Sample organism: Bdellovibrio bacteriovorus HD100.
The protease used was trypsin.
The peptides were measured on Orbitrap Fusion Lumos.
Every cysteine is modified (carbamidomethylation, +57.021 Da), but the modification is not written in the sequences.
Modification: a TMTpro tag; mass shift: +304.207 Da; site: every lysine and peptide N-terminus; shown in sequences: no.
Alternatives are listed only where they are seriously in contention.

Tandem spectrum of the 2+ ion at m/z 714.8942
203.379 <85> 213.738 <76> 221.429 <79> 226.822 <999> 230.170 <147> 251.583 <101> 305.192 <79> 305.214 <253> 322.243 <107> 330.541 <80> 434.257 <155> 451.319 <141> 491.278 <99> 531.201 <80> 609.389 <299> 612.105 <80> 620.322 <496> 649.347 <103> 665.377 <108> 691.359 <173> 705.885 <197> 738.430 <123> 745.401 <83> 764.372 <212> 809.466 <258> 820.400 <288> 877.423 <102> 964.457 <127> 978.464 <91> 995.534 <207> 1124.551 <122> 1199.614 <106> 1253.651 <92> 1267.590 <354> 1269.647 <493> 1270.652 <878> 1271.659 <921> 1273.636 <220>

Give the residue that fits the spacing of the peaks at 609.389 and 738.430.
gap=129.041; residue=glutamate (E); residue mass=129.043

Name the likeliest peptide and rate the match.
EADAEGTK [99%]

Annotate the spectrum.
305.214 [whole tag], 434.257 [b(1)], 451.319 [y(1)], 609.389 [y(3)], 620.322 [b(3)], 691.359 [b(4)], 705.885 [p-18^2], 738.430 [y(4)], 809.466 [y(5)], 820.400 [b(5)], 877.423 [b(6)], 978.464 [b(7)], 995.534 [y(7)]

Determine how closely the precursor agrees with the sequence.
That is an error of -1.0 ppm, since the calculated m/z is 714.8949.

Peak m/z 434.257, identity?
m/z 434.257 = b(1); the first residue (E), charge 1+.